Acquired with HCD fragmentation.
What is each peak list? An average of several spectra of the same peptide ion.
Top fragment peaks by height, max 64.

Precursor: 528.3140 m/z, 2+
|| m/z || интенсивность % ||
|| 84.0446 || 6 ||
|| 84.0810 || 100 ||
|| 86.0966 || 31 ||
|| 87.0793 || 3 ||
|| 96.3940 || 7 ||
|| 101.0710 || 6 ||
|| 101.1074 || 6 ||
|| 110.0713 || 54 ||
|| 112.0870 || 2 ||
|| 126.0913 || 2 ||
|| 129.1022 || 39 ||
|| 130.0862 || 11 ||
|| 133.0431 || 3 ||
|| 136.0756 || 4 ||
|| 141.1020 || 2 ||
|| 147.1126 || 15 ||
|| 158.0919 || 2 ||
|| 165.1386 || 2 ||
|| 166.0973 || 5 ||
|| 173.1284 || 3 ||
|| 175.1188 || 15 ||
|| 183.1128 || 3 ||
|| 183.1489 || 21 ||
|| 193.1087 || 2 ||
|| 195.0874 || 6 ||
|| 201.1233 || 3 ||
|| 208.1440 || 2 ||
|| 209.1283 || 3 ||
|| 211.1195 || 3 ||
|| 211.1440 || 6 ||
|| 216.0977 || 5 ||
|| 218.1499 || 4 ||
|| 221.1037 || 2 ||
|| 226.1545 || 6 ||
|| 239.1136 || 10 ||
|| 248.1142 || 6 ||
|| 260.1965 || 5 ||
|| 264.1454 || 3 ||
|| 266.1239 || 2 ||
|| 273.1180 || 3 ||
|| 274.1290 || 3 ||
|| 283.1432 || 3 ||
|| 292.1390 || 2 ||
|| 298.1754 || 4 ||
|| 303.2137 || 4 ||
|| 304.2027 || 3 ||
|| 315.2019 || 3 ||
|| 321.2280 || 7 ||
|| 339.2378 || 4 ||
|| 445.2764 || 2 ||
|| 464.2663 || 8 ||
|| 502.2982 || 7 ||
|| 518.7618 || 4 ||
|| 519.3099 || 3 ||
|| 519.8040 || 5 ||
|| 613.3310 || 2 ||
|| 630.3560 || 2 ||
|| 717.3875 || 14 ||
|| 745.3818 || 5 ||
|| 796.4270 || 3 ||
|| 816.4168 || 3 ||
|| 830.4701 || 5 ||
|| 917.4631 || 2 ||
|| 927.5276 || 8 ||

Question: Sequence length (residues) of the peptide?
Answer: 10 residues long.

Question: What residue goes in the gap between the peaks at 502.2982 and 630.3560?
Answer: Gap: 128.0578 | Match: glutamine (Q) | Residue mass: 128.0586

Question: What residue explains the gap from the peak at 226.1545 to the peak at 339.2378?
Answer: Here the gap is 113.0833, a match for leucine or isoleucine (L/I) with its residue mass of 113.0841.

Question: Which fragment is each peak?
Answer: 147.11 is y1 +K; 260.20 is y2 +L; 445.28 is y4 +GQ; 502.30 is y5 +G; 630.36 is y6 +Q; 717.39 is y7 +S; 830.47 is y8 +I; 927.53 is y9 +P; 464.27 is y9^2; 226.15 is b2 +KP; 339.24 is b3 +I; 796.43 is b8; 129.10 is y1-H2O; 130.09 is y1-NH3; 613.33 is y6-NH3; 208.14 is b2-H2O; 209.13 is b2-NH3; 321.23 is b3-H2O; 101.11 is a1; 519.31 is precursor-H2O^2; 519.80 is precursor-NH3^2; 273.12 is int. SQG; 298.18 is int. PIS; 84.04 is immonium Q-NH3; 84.08 is immonium K-NH3; 86.10 is immonium L/I; 101.07 is immonium Q

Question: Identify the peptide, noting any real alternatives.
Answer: KPISQGGQLK
Est. probability: 0.99

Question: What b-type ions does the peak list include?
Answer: b2, b3 and b8.

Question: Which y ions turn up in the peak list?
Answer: y1, y2, y4, y5, y6, y7, y8 and y9.

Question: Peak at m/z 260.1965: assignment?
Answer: The signal at m/z 260.1965 corresponds to y2, namely the last 2 residues (LK), charge 1+.